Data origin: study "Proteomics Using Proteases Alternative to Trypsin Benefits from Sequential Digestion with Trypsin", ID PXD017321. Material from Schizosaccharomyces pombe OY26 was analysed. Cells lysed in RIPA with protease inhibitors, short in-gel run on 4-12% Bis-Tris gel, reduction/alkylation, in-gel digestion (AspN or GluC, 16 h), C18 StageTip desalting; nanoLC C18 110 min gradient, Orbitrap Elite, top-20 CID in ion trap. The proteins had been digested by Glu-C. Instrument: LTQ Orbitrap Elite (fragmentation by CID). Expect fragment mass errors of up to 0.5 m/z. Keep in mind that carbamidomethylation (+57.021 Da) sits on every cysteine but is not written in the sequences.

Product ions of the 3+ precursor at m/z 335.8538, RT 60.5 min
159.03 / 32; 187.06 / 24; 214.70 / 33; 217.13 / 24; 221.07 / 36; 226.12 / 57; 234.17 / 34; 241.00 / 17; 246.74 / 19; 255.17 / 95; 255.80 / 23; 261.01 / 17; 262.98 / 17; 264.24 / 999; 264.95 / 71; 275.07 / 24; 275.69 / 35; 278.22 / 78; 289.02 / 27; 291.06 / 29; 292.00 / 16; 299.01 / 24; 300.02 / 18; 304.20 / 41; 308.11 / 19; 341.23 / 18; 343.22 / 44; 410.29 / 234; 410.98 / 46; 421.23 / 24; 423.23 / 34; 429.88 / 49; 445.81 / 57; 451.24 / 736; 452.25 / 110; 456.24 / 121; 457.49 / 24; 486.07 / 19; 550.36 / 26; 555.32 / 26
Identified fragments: y2 +RE (304.20) | y3 +F (451.24) | y4 +V (550.36) | y4^2 (275.69) | y6^2 +RL (410.29) | y7^2 +A (445.81) | b2 +DA (187.06) | b3 +R (343.22) | b4 +L (456.24) | b5 +V (555.32) | b5^2 (278.22) | b7^2 +FR (429.88) | y3 iso1 (452.25)
Matches:
- DARLVFRE [99%]
Formula: C44H72N14O13
Monoisotopic mass: 1004.5403 Da
Error: -0.8 ppm
Bonds covered: 7 of 7
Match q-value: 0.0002
Protein: Staphylococcal nuclease domain-containing protein 1 (snd1, Q9Y7U7)
Protein positions: 779-786
Order not shown by the fragments: none